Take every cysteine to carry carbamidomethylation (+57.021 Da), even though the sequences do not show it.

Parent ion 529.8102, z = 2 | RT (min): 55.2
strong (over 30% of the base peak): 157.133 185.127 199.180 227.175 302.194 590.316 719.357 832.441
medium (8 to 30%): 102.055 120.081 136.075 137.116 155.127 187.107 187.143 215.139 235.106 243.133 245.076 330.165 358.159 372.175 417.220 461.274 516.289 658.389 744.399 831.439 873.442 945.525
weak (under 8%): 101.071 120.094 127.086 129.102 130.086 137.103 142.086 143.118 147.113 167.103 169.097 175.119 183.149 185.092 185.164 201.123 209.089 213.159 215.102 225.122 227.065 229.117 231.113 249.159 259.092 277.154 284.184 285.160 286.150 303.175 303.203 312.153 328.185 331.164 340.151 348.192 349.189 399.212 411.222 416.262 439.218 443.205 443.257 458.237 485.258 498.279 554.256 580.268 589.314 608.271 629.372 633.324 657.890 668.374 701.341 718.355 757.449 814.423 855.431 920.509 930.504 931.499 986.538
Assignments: [(185.127, "y1"), (348.192, "y2"), (461.274, "y3"), (590.316, "y4"), (719.357, "y5"), (832.441, "y6"), (945.525, "y7"), (227.175, "b2"), (331.164, "y2-NH3"), (701.341, "y5-H2O"), (199.180, "a2"), (215.139, "int LE-CO"), (225.122, "int LE-H2O"), (243.133, "int LE"), (249.159, "int IY-CO"), (259.092, "int EE"), (277.154, "int IY"), (372.175, "int LEE"), (485.258, "int LLEE"), (102.055, "imm E"), (136.075, "imm Y")]
Top hit: LLLEEIYR[Label:13C(6)15N(4)] - very high, 99%
Mass error: +1.1 ppm
Explained intensity: 50%
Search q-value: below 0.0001

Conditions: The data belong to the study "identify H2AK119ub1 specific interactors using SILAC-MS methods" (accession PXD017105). Species sampled: Homo sapiens. Sample conditions: strain: HEK293T; material: nuclear extract pull-down; extract: mononucleosome pull-down, in-gel digest; bait: H2AK119ub1 mononucleosome and unmodified H2A mononucleosome mixed. Cleavage enzyme: trypsin. The instrument in this experiment was Q Exactive; ions were fragmented by HCD.